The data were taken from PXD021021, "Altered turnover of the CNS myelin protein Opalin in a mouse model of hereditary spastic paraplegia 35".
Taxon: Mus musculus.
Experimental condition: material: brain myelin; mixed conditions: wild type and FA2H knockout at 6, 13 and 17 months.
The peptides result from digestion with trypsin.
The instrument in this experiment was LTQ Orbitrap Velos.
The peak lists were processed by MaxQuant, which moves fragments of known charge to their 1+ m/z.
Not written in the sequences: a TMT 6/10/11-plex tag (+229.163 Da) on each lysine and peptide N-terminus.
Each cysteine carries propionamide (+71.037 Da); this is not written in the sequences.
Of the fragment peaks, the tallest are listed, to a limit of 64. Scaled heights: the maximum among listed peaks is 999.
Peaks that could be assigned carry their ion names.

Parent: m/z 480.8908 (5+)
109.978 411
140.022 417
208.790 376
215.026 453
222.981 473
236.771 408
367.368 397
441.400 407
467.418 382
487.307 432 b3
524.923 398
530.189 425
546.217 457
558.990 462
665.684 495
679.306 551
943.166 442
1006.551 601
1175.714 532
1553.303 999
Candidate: ASVKETIGDLTILNAQLR [about even, 60%]
Neutral mass: 2399.418 Da